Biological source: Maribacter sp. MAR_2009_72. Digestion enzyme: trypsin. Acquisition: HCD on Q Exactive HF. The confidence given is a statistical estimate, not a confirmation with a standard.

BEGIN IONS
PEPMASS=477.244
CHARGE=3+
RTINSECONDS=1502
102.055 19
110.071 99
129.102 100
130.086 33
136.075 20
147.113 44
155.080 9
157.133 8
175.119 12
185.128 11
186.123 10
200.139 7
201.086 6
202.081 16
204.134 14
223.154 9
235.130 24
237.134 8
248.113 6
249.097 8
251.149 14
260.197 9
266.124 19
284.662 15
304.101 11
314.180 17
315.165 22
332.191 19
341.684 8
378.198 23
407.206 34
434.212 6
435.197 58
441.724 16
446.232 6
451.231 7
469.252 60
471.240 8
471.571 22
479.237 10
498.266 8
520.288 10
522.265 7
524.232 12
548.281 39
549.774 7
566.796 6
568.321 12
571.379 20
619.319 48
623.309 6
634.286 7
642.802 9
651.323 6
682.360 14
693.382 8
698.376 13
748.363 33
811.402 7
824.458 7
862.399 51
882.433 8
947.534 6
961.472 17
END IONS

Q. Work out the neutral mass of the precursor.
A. Result 1428.710 Da; calc: (m/z − 1.00728) × 3.

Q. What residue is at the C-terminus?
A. Residue: lysine (K).

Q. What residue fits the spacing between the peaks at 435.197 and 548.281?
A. It works out to 113.084, which fits leucine or isoleucine (L/I) (residue mass 113.084).

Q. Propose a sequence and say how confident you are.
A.
* [-17.0265]-QSVHLAENVHQGK, 99%

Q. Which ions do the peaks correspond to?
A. 147.11 is y1, 204.13 is y2, 332.19 is y3, 469.25 is y4, 235.13 is y4++, 568.32 is y5, 284.66 is y5++, 682.36 is y6, 341.68 is y6++, 811.40 is y7, 882.43 is y8, 441.72 is y8++, 498.27 is y9++, 566.80 is y10++, 378.20 is y10+++, 435.20 is b4, 548.28 is b5, 619.32 is b6, 748.36 is b7, 862.40 is b8, 961.47 is b9, 549.77 is b10++, 129.10 is y1-H2O, 130.09 is y1-NH3, 186.12 is y2-H2O, 314.18 is y3-H2O, 315.17 is y3-NH3, 651.32 is y12-NH3++, 407.21 is a4, 520.29 is a5, 471.24 is prec-H2O+++, 471.57 is prec-NH3+++, 157.13 is int LA-CO, 185.13 is int LA, 201.09 is int AE, 223.15 is int HL-CO, 237.13 is int VH, 251.15 is int HL, 266.12 is int HQ, 451.23 is int HLAE, 479.24 is int NVHQ, 102.06 is imm. E, 110.07 is imm. H